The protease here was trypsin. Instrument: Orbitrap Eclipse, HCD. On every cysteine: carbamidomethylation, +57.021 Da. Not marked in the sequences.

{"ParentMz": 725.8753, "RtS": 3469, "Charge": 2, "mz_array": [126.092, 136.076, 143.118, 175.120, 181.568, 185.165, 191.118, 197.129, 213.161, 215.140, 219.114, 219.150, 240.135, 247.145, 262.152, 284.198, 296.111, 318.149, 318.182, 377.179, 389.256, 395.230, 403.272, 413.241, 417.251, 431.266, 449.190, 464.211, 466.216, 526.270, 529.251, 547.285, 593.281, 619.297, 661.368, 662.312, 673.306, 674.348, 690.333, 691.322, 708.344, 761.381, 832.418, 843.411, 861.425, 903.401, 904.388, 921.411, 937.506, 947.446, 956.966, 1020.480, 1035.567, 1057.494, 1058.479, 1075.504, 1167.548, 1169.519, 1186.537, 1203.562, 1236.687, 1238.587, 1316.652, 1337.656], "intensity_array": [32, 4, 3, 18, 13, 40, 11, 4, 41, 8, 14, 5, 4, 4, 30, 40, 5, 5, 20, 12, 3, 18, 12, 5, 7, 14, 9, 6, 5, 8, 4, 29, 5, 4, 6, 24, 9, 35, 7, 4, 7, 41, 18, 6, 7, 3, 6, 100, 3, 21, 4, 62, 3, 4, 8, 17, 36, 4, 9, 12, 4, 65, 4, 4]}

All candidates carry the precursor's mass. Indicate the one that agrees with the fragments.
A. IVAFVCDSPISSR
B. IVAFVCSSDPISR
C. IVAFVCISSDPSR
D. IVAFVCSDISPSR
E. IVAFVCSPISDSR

Choice E (IVAFVCSPISDSR). The matched b and y ions number 11 for A, 12 for B, 11 for C, 12 for D and 14 for E.

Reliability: 99%
Ion assignments:
175.120 → y1
185.165 → a2
191.118 → int(AF-CO)
213.161 → b2
219.114 → int(AF)
219.150 → int(FV-CO)
247.145 → int(FV)
262.152 → y2
284.198 → b3
318.182 → int(VAF)
377.179 → y3
403.272 → a4
417.251 → int(VAFV)
431.266 → b4
464.211 → y4
674.348 → y6
761.381 → y7
903.401 → y8-H2O
904.388 → y8-NH3
921.411 → y8
1020.480 → y9
1167.548 → y10
1238.587 → y11
1337.656 → y12